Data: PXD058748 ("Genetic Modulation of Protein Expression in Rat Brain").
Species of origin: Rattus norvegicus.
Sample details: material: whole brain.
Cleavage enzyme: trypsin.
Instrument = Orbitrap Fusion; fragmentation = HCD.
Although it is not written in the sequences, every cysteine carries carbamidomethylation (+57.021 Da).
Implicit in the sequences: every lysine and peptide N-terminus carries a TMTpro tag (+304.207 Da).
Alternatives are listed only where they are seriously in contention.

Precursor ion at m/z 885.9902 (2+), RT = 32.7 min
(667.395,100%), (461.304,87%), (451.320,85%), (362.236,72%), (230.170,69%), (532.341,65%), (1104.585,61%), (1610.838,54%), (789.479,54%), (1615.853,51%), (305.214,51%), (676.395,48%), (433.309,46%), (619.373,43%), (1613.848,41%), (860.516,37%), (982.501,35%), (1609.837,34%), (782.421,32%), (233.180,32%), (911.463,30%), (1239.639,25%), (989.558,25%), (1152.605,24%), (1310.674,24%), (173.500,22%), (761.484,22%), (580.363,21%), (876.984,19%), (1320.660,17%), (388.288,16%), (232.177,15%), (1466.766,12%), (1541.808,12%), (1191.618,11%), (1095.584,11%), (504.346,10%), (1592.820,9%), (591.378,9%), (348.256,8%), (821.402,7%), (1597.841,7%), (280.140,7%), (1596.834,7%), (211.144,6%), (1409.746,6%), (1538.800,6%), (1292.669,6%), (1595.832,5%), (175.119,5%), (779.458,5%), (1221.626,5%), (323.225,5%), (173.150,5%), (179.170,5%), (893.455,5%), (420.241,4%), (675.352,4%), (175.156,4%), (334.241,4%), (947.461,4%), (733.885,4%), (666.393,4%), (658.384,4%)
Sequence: GVASGLAEDSEK, probability 99%
Calculated mass: 1769.9656 Da
Precursor error: +0.1 ppm
Share of listed intensity explained: 70%
Bond coverage: 11 of 11
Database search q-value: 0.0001
Protein: Neuron navigator 3 (Nav3, A0A8I6ANV3)
Observed mass: 1769.966 Da
What each peak is:
305.214	tag ion
334.241	a1+
362.236	b1+
433.309	a2+
451.320	y1+
461.304	b2+
504.346	a3+
532.341	b3+
580.363	y2+
591.378	a4+
619.373	b4+
658.384	b5-H2O+
667.395	y3+
676.395	b5+
761.484	a6+
782.421	y4+
789.479	b6+
860.516	b7+
876.984	precursor-H2O++
893.455	y5-H2O+
911.463	y5+
982.501	y6+
989.558	b8+
1095.584	y7+
1104.585	b9+
1152.605	y8+
1191.618	b10+
1221.626	y9-H2O+
1239.639	y9+
1292.669	y10-H2O+
1310.674	y10+
1320.660	b11+
1409.746	y11+